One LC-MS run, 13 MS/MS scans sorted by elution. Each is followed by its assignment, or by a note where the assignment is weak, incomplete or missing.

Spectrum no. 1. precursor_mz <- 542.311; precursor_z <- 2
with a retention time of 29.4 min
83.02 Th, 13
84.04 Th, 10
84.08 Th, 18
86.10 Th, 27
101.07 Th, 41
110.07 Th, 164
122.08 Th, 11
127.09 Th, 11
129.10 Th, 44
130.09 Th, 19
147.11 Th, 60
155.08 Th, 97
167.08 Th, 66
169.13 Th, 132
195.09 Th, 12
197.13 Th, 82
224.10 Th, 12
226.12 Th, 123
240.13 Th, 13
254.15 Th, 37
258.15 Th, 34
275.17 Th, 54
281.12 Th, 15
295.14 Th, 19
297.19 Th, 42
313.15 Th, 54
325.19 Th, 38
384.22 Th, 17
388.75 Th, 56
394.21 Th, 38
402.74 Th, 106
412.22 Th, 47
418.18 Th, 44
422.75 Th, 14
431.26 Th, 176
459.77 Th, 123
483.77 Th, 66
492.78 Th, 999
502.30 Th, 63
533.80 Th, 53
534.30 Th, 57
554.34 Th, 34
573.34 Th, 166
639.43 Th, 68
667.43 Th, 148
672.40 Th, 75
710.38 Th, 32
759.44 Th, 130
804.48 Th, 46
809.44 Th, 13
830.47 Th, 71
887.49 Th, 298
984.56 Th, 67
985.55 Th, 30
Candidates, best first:
- VPGASVAAGVQK, probability 99%
Peaks accounted for:
- imm(Q-NH3), 84.04
- imm(K-NH3), 84.08
- imm(Q), 101.07
- int. PG-CO, 127.09
- y1-H2O, 129.10
- y1-NH3, 130.09
- y1, 147.11
- int. PG, 155.08
- a2, 169.13
- b2, 197.13
- int. PGA, 226.12
- b3, 254.15
- y2-NH3, 258.15
- y2, 275.17
- a4, 297.19
- int. PGAS, 313.15
- b4, 325.19
- a5, 384.22
- b5-H2O, 394.21
- b5, 412.22
- y4, 431.26
- y11-H2O(2+), 483.77
- y11(2+), 492.78
- y5, 502.30
- parent-NH3(2+), 533.80
- parent-NH3(2+)+i, 534.30
- y6, 573.34
- y7, 672.40
- b9, 710.38
- y8, 759.44
- b10, 809.44
- y9, 830.47
- y10, 887.49

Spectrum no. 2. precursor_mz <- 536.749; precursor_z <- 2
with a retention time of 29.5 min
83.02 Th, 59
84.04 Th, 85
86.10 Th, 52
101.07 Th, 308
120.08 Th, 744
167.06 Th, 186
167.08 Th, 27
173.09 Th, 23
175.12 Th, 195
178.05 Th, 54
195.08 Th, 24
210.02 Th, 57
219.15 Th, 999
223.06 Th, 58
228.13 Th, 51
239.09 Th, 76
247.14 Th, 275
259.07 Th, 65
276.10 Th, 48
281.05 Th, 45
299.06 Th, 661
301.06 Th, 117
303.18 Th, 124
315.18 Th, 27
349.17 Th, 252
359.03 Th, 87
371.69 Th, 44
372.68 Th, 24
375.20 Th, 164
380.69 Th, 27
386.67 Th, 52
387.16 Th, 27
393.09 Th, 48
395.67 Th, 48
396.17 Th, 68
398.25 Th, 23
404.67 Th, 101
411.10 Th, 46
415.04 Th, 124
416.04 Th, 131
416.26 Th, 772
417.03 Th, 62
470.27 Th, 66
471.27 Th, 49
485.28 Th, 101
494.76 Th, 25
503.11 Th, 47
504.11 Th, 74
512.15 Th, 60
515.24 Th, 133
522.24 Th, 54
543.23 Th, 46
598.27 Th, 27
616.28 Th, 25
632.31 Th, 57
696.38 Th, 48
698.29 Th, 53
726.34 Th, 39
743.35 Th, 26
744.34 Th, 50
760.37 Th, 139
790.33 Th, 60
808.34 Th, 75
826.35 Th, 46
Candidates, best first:
- FVQMC(+47.98)IQR, probability 85%
- other, probability 15%
Peaks accounted for:
- imm(Q-NH3), 84.04
- imm(L/I), 86.10
- imm(Q), 101.07
- imm(F), 120.08
- y1, 175.12
- a2, 219.15
- int. VQ, 228.13
- b2, 247.14
- y2, 303.18
- b3, 375.20
- y3-H2O, 398.25
- int. QMC(+47.98), 411.10
- y3, 416.26
- y5, 698.29
- y6, 826.35

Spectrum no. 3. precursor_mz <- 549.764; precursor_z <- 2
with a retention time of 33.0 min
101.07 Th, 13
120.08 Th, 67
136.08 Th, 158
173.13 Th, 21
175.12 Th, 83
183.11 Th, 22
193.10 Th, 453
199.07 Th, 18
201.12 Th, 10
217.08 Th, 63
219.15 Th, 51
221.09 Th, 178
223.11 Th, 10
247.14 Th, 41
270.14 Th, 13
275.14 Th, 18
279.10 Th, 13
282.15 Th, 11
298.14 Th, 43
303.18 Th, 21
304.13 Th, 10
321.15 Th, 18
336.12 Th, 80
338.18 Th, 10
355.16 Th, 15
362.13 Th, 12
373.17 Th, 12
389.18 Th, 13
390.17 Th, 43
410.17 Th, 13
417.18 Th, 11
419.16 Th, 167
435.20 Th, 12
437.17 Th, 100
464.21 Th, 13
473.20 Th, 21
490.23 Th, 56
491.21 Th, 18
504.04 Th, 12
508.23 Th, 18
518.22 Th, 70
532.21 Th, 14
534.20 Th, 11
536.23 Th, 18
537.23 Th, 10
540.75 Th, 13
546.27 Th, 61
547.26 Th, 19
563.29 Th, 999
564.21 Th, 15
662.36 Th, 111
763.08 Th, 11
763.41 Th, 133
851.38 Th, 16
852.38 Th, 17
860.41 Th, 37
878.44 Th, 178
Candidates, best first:
- GYDTVPYQR, probability 99%
Peaks accounted for:
- imm(Q), 101.07
- imm(Y), 136.08
- int. TV-CO, 173.13
- y1, 175.12
- int. TV-H2O, 183.11
- a2, 193.10
- int. DT-H2O, 199.07
- int. TV, 201.12
- int. DT, 217.08
- b2, 221.09
- int. YD, 279.10
- y4(2+), 282.15
- y2, 303.18
- b3, 336.12
- int. PYQ, 389.18
- b4-H2O, 419.16
- b4, 437.17
- b5-H2O, 518.22
- b5, 536.23
- y4-NH3, 546.27
- y4, 563.29
- y5, 662.36
- y6, 763.41
- y7, 878.44

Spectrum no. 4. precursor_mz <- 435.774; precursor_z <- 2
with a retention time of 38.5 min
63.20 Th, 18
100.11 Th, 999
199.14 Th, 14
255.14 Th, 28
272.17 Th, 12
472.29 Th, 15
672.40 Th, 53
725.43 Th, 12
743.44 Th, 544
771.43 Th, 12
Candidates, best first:
- ISVVSRIP, probability 60%
- other, probability 40%
Peaks accounted for:
- y4, 472.29

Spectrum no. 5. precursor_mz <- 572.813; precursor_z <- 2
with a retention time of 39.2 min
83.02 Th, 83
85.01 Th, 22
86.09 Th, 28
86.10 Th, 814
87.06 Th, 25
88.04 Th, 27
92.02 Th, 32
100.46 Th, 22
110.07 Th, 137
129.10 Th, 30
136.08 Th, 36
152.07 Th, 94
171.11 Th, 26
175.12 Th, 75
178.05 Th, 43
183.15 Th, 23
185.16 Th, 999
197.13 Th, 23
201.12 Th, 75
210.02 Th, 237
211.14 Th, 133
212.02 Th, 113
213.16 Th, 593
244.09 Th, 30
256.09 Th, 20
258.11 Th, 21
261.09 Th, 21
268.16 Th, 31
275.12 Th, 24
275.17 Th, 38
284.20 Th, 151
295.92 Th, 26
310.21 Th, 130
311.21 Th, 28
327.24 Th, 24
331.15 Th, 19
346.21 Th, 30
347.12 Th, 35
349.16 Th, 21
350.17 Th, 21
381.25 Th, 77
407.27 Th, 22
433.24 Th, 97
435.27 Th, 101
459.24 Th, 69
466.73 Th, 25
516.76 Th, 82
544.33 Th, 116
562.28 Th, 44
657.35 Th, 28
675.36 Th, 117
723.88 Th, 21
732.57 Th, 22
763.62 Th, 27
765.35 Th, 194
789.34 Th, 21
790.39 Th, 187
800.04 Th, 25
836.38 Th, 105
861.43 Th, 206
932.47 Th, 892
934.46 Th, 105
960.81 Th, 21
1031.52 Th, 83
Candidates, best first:
- IVAADIESAAGK, probability 99%
Peaks accounted for:
- imm(L/I), 86.10
- imm(D), 88.04
- y1-H2O, 129.10
- int. VA, 171.11
- a2, 185.16
- b2, 213.16
- int. AAD, 258.11
- y3, 275.17
- b3, 284.20
- y4, 346.21
- y5, 433.24
- y10(2+), 466.73
- y6, 562.28
- y7-H2O, 657.35
- y7, 675.36
- y8, 790.39
- y9, 861.43
- y10, 932.47
- y11, 1031.52

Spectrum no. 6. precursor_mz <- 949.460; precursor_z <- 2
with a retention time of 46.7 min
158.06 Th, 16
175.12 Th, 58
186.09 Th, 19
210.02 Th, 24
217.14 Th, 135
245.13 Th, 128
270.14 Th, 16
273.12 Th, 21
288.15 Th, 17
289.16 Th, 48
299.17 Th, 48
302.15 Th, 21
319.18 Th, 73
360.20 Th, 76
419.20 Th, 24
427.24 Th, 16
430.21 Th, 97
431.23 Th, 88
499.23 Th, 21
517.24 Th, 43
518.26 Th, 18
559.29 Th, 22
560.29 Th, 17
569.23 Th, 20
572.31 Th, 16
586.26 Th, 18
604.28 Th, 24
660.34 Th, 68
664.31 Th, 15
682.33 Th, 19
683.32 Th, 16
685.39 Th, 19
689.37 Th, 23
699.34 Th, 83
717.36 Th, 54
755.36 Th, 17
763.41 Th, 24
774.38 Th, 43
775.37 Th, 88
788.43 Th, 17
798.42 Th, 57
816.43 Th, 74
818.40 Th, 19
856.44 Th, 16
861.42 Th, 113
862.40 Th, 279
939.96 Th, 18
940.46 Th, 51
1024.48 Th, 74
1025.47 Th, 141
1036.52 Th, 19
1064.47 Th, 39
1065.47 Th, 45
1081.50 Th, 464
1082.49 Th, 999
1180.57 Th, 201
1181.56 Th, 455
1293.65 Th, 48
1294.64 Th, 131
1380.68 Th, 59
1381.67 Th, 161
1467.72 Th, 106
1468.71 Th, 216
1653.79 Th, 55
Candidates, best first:
- MLGQSSLVGYSN(+0.98)TQAANR, probability 95%
Peaks accounted for:
- y1, 175.12
- int. GQ, 186.09
- a2, 217.14
- b2, 245.13
- int. SSL-H2O, 270.14
- int. GQS, 273.12
- int. SSL, 288.15
- y2, 289.16
- int. LGQ, 299.17
- b3, 302.15
- y3, 360.20
- b4, 430.21
- y4, 431.23
- b5-H2O, 499.23
- b5, 517.24
- y5, 559.29
- b6-H2O, 586.26
- b6, 604.28
- y6, 660.34
- y13-H2O(2+), 682.33
- a7, 689.37
- b7-H2O, 699.34
- b7, 717.36
- y7, 775.37
- a8, 788.43
- b8-H2O, 798.42
- b8, 816.43
- y16-H2O(2+), 818.40
- y8, 862.40
- parent-H2O(2+), 940.46
- y9, 1025.47
- b10, 1036.52
- y10-H2O, 1064.47
- y10-NH3, 1065.47
- y10, 1082.49
- y11, 1181.56
- y12, 1294.64
- y13, 1381.67
- y14, 1468.71
- y16, 1653.79

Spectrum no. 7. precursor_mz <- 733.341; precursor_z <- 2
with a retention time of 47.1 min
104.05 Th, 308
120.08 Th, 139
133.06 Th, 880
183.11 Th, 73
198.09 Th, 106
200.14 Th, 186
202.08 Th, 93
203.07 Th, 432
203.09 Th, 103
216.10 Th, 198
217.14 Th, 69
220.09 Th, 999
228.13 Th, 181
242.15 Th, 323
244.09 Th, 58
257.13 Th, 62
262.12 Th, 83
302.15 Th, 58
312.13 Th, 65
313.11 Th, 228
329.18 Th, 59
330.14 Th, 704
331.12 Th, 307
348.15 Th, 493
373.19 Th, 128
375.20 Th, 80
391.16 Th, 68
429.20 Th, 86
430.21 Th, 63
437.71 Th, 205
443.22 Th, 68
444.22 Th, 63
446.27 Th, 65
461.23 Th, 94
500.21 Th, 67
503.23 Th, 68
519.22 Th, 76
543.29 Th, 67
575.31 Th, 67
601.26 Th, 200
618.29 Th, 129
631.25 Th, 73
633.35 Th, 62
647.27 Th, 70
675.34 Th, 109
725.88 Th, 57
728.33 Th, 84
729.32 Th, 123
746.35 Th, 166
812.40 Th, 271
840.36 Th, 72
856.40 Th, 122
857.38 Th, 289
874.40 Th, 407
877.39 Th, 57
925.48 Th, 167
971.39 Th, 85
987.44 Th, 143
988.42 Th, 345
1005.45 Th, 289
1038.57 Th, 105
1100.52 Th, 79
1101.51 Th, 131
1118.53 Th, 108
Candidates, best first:
- QVFNEQQMIQSN, probability 99%
Peaks accounted for:
- imm(M), 104.05
- imm(F), 120.08
- y1, 133.06
- int. QS-H2O, 198.09
- a2, 200.14
- y2-H2O, 202.08
- y2-NH3, 203.07
- int. QS, 216.10
- y2, 220.09
- b2, 228.13
- int. IQ, 242.15
- int. NE, 244.09
- int. QQ, 257.13
- int. FN, 262.12
- int. IQS, 329.18
- y3-H2O, 330.14
- y3-NH3, 331.12
- y3, 348.15
- int. QMI, 373.19
- b3, 375.20
- int. FNE, 391.16
- y4-H2O, 443.22
- y4, 461.23
- int. NEQQ, 500.21
- int. FNEQ, 519.22
- b5-NH3, 601.26
- b5, 618.29
- b6-H2O, 728.33
- b6-NH3, 729.32
- b6, 746.35
- b7-H2O, 856.40
- b7-NH3, 857.38
- b7, 874.40
- b8-H2O, 987.44
- b8-NH3, 988.42
- b8, 1005.45
- b9-H2O, 1100.52
- b9, 1118.53

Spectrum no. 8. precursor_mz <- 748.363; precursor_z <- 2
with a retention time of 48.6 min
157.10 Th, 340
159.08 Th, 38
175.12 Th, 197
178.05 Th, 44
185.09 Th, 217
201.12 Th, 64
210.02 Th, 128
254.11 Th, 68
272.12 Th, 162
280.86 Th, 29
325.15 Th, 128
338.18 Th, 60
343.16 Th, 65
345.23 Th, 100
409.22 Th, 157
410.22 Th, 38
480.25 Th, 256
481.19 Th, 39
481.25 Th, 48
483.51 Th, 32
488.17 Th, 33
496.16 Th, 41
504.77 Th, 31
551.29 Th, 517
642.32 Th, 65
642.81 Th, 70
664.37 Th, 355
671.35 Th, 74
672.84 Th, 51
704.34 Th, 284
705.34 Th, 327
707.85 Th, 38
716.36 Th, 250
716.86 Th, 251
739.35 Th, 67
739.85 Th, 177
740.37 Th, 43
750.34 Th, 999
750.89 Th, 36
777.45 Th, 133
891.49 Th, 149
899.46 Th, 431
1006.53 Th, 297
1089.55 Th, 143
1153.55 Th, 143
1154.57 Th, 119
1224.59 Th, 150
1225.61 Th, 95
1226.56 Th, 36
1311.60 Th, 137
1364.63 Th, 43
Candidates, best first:
- SPSAM(+15.99)DNLIAAAYR, probability 99%
Peaks accounted for:
- a2, 157.10
- int. SA, 159.08
- y1, 175.12
- b2, 185.09
- b3-H2O, 254.11
- b3, 272.12
- b4-H2O, 325.15
- y2, 338.18
- b4, 343.16
- y3, 409.22
- y4, 480.25
- y5, 551.29
- y6, 664.37
- parent-CH4SO(2+), 716.36
- parent-CH4SO(2+)+i, 716.86
- parent-H2O(2+), 739.35
- parent-NH3(2+), 739.85
- y7, 777.45
- y8, 891.49
- y9, 1006.53
- y10, 1153.55
- y11, 1224.59

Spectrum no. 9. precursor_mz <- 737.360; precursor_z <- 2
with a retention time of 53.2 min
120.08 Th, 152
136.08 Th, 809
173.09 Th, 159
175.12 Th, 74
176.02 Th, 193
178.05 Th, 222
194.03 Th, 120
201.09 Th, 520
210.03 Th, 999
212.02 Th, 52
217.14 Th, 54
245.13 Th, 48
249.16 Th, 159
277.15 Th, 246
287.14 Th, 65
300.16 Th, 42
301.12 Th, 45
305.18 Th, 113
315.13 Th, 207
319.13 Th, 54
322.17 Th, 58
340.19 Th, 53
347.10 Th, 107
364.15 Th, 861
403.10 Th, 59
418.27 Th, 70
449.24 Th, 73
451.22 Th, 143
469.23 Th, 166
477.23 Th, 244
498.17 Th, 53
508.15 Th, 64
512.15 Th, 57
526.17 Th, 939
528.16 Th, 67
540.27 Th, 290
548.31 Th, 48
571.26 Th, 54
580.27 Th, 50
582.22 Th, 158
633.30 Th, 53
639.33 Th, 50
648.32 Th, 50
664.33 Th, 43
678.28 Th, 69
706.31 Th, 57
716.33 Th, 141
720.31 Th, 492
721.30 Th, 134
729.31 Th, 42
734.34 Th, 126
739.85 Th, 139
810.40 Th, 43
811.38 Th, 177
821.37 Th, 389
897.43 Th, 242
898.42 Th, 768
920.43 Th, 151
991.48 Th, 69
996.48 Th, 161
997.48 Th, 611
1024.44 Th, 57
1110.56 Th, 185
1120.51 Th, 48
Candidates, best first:
- AEYLVSYDN(+0.98)LSAK, probability 98%
Peaks accounted for:
- imm(Y), 136.08
- a2, 173.09
- b2, 201.09
- y3, 305.18
- b3, 364.15
- y4, 418.27
- a4, 449.24
- b4, 477.23
- y6, 648.32
- y7, 811.38
- y8, 898.42
- y9, 997.48
- y10, 1110.56

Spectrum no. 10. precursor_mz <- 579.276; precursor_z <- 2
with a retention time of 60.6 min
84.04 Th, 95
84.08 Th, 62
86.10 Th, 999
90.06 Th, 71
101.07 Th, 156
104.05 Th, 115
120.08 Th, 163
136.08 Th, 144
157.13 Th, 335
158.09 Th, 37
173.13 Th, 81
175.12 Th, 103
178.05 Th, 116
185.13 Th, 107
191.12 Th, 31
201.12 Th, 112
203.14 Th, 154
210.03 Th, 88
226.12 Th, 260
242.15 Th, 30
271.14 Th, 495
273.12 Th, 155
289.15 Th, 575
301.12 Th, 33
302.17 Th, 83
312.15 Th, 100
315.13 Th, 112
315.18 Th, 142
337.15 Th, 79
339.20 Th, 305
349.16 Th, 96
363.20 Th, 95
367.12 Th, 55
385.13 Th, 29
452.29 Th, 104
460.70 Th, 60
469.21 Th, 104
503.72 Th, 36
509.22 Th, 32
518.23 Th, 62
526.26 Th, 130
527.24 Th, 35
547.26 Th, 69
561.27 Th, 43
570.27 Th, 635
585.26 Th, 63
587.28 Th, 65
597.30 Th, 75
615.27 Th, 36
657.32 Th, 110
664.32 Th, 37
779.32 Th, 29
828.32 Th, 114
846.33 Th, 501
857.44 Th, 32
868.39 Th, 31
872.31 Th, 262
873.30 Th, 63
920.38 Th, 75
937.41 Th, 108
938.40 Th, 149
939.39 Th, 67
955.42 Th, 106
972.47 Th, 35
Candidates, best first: unidentified

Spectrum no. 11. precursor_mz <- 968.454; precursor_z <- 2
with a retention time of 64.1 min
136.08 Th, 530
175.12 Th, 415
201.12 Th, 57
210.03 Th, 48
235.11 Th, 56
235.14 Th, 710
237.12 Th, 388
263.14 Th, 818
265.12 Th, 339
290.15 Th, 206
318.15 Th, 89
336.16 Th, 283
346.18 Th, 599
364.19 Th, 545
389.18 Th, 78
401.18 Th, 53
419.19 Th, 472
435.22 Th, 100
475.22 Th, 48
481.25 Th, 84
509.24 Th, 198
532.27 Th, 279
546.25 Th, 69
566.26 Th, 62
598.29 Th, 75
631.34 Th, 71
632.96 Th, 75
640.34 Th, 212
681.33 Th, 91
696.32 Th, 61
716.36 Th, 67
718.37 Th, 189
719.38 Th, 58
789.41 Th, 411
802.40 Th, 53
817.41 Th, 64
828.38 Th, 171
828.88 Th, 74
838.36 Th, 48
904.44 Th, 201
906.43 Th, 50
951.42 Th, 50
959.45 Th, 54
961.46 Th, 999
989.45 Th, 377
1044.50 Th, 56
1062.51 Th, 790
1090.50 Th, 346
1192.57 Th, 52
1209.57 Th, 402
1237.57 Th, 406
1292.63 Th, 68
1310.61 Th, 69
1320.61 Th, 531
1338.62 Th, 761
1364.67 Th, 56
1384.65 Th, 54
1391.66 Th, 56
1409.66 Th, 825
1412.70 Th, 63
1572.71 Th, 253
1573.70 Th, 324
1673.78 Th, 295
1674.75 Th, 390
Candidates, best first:
- YVTYATFT(+27.99)GDASVLEDR, probability 75%
- YVTYAT(+27.99)FTGDASVLEDR, probability 10%
- other, probability 15%
Same sequence; the site is what is uncertain.
Peaks accounted for (top candidate):
- imm(Y), 136.08
- y1, 175.12
- int. VT, 201.12
- int. YA, 235.11
- a2, 235.14
- int. TY-CO, 237.12
- b2, 263.14
- int. TY, 265.12
- y2, 290.15
- int. TYA-H2O, 318.15
- int. TYA, 336.16
- b3-H2O, 346.18
- b3, 364.19
- y3, 419.19
- int. VTYA, 435.22
- b4-H2O, 509.24
- y4, 532.27
- b5, 598.29
- y5, 631.34
- b6-H2O, 681.33
- y13-H2O(2+), 696.32
- y6, 718.37
- y7, 789.41
- y15-NH3(2+), 828.88
- y8, 904.44
- parent-H2O(2+), 959.45
- y9, 961.46
- y10, 1090.50
- y11, 1237.57
- y12-H2O, 1320.61
- y12, 1338.62
- y13-H2O, 1391.66
- y13, 1409.66
- y14, 1572.71
- y14+i, 1573.70
- y15, 1673.78

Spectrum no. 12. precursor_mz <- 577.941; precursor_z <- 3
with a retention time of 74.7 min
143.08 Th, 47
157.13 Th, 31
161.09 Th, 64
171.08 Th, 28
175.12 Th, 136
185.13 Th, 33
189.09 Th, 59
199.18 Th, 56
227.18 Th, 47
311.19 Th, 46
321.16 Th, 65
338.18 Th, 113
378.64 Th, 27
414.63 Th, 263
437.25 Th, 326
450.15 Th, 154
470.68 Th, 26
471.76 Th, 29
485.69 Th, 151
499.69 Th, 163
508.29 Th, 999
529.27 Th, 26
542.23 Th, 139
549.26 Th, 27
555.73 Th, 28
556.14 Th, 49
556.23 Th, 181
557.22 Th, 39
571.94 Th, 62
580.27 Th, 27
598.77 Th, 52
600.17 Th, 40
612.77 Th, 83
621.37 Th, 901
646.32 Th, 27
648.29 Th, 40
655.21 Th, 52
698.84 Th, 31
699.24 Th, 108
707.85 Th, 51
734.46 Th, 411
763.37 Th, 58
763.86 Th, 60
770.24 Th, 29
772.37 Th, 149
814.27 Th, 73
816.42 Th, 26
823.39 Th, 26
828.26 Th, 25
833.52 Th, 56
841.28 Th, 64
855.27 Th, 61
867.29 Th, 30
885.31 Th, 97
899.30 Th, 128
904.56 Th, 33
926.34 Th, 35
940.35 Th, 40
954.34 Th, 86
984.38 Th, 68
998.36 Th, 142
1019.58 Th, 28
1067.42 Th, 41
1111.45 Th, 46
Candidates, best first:
- STEEEVDAVILAVYR and a calcium ion in place of two protons (+37.947 Da), position not fixed by the fragments, probability 90%
Peaks accounted for:
- int. LA-CO, 157.13
- a2, 161.09
- b2-H2O, 171.08
- y1, 175.12
- int. LA, 185.13
- b2, 189.09
- int. IL-CO, 199.18
- int. IL, 227.18
- y5(2+), 311.19
- y2-NH3, 321.16
- y2, 338.18
- y3, 437.25
- y4, 508.29
- parent-H2O(3+), 571.94
- y5, 621.37
- y12-H2O(2+), 698.84
- y12(2+), 707.85
- y6, 734.46
- y13-H2O(2+), 763.37
- y13-H2O(2+)+i, 763.86
- y13(2+), 772.37
- b7, 828.26
- y7, 833.52
- b8, 899.30
- y8, 904.56
- b9, 998.36
- y9, 1019.58
- b10, 1111.45

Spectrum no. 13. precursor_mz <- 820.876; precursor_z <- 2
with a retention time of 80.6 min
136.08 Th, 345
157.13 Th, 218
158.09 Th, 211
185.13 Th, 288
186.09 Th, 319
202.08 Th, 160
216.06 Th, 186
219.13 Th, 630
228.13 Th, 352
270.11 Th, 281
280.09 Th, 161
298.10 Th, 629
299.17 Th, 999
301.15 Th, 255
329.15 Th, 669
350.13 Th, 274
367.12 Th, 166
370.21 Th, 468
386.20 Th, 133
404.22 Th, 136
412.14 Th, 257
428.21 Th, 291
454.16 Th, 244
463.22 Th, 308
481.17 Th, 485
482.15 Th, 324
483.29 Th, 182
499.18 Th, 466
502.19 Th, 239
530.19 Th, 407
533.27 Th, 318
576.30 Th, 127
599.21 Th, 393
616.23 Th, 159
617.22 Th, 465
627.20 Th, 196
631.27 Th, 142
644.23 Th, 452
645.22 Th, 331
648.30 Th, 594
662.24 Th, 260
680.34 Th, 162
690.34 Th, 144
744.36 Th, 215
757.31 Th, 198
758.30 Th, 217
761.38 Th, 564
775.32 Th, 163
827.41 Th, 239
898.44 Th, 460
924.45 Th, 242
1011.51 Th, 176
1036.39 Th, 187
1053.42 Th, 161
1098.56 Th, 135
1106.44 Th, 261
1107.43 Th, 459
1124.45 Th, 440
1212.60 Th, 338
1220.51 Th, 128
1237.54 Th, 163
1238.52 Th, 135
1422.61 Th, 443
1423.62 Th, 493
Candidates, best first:
- D(-18.01)EANSYLDYAINALS, probability 70%
- DE(-18.01)ANSYLDYAINALS, probability 15%
Same sequence; the site is what is uncertain.
Peaks accounted for (top candidate):
- imm(Y), 136.08
- int. AI-CO, 157.13
- int. AN-CO, 158.09
- int. AI, 185.13
- int. AN, 186.09
- int. NS, 202.08
- y2, 219.13
- int. IN, 228.13
- a3, 270.11
- b3-H2O, 280.09
- b3, 298.10
- int. AIN, 299.17
- int. DYA, 350.13
- int. AINA, 370.21
- y4-H2O, 386.20
- y4, 404.22
- b4, 412.14
- int. LDYA, 463.22
- b5-H2O, 481.17
- b5-NH3, 482.15
- b5, 499.18
- b6-H2O, 644.23
- b6-NH3, 645.22
- b6, 662.24
- b7-H2O, 757.31
- b7-NH3, 758.30
- b7, 775.32
- b9-NH3, 1036.39
- b9, 1053.42
- b10-H2O, 1106.44
- b10-NH3, 1107.43
- b10, 1124.45
- b11-NH3, 1220.51
- b11, 1237.54
- b13, 1422.61
- b13+i, 1423.62

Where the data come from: The material is from Synechocystis sp. PCC 6803 substr. GT-S. Experimental condition: treatment: BS3 chemical cross-linking. Proteins were digested with trypsin. Spectra were acquired on Q Exactive HF.